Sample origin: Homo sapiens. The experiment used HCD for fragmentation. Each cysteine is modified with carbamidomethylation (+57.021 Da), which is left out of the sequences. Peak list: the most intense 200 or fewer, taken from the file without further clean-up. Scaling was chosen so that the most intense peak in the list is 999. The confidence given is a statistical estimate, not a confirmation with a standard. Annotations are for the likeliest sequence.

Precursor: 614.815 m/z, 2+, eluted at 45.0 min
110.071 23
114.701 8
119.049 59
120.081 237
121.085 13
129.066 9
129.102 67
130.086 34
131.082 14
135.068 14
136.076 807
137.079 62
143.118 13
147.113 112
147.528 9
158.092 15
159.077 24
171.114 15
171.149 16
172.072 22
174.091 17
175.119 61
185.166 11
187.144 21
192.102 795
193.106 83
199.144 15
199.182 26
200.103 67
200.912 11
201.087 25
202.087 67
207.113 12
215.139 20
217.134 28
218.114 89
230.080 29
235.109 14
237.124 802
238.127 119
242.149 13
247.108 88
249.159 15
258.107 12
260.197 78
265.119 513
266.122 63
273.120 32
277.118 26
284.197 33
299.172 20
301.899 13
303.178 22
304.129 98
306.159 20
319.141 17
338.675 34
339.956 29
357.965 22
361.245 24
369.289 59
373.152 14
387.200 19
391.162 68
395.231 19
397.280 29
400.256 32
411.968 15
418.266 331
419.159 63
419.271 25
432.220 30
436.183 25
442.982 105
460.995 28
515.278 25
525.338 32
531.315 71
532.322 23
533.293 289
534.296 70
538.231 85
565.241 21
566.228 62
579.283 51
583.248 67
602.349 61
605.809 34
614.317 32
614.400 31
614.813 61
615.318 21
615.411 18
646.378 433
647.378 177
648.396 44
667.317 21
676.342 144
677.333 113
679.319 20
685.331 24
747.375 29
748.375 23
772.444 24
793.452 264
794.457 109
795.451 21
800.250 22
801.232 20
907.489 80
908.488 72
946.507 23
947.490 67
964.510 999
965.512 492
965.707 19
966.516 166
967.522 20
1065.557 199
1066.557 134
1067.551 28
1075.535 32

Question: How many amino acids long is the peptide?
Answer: 11 amino acid residues.

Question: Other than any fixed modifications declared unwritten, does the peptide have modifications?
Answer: Nope.

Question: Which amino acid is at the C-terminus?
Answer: Lysine, written K.

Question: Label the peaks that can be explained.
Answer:
120.081: imm(F)
121.085: imm(F) isotope
129.102: y1-H2O+
130.086: y1-NH3+
131.082: int. TG-CO
136.076: imm(Y)
137.079: imm(Y) isotope
147.113: y1+
159.077: int. TG
172.072: int. GN
187.144: int. TL-CO
215.139: int. TL
237.124: a2+
238.127: a2+ isotope
247.108: b2-H2O+
260.197: y2+
265.119: b2+
266.122: b2+ isotope
273.120: int. TGN
304.129: b3-H2O+
319.141: int. GNF
361.245: y3+
400.256: y4-H2O+
418.266: y4+
419.159: b4-NH3+
419.271: y4+ isotope
436.183: b4+
515.278: y5-H2O+
533.293: y5+
534.296: y5+ isotope
565.241: b5-H2O+
566.228: b5-NH3+
583.248: b5+
605.809: precursor-H2O++
614.813: precursor++
615.318: precursor++ isotope
646.378: y6+
647.378: y6+ isotope
793.452: y7+
794.457: y7+ isotope
907.489: y8+
908.488: y8+ isotope
946.507: y9-H2O+
947.490: y9-NH3+
964.510: y9+
965.512: y9+ isotope
966.516: y9+ 2nd isotope
967.522: y9+ 3rd isotope
1065.557: y10+
1066.557: y10+ isotope

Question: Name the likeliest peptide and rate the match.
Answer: YTGNFLDGTLK
Confidence: confident, 99%
Competing matches: none in contention